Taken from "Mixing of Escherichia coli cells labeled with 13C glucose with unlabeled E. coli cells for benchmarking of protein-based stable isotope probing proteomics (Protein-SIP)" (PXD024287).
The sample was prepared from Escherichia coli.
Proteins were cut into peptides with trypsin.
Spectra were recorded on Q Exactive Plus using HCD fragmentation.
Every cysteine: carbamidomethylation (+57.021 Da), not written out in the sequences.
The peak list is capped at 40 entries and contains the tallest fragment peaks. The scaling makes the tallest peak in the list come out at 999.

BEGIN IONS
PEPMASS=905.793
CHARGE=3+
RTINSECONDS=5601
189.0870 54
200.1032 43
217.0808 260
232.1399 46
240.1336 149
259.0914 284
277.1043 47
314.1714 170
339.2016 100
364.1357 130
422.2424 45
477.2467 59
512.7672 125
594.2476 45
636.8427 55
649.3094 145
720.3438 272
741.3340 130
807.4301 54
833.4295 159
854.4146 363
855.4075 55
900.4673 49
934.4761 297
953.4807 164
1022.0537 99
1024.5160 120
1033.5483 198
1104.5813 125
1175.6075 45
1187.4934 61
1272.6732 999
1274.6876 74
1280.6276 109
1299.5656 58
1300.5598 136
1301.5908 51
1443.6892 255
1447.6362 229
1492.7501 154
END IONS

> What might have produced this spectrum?
* FHANEAAIVAQAGYPAAVTIATNMAGR (0.99)

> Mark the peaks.
1272.6732: y13 | 854.4146: b8 | 934.4761: y9 | 720.3438: y7 | 1443.6892: b14 | 1033.5483: y10 | 953.4807: b9 | 833.4295: y8 | 1492.7501: y15 | 240.1336: int. PAA | 649.3094: y6 | 741.3340: b7 | 1104.5813: y11 | 512.7672: b10²⁺ | 1024.5160: b10 | 1280.6276: b13 | 339.2016: int. PAAV | 477.2467: b9²⁺ | 636.8427: y13²⁺ | 232.1399: y2 | 1175.6075: y12 | 200.1032: int. AQ